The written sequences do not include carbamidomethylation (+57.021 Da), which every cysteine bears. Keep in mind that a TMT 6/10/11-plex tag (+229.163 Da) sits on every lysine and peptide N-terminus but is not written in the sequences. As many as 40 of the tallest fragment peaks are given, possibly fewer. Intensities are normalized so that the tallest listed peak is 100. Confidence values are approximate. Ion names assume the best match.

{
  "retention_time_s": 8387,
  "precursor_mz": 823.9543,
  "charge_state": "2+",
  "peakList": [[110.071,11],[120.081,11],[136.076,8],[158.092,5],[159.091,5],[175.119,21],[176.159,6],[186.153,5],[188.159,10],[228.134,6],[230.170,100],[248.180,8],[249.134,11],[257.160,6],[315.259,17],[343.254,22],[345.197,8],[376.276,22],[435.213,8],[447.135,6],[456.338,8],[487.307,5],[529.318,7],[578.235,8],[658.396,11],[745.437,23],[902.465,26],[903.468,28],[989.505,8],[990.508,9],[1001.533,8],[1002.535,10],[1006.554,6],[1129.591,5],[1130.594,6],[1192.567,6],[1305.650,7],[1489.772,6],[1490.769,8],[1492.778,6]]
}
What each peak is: 175.119 = y1, 745.437 = y6, 989.505 = y8, 343.254 = b1, 456.338 = b2, 658.396 = b4, 902.465 = b6, 1001.533 = b7, 1129.591 = b8, 158.092 = y1-NH3, 257.160 = y2-NH3, 315.259 = a1, 447.135 = internal SDED, 230.170 = whole tag, 903.468 = b6+i, 990.508 = y8+i, 1002.535 = b7+i, 1130.594 = b8+i
Best candidate: LLSDEDVQLMVR
Certainty: very strong, 99%
Close rivals: none
Monoisotopic mass: 1645.8912 Da
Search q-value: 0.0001
From protein: Neutrophil cytosol factor 4 (NCF4, A0A0B8RTF7)
Protein positions: 299-310
Taxon: Sus scrofa
Precursor neutral mass: 1645.894 Da

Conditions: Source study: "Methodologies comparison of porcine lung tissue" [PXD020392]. This one is from Sus scrofa domesticus. Experimental condition: material: lung tissue; tmt mix: control and hydrogen sulfide inhalation lung samples; fraction: fraction 4. Digest: trypsin. Fragmentation: HCD; instrument: Orbitrap Fusion Lumos.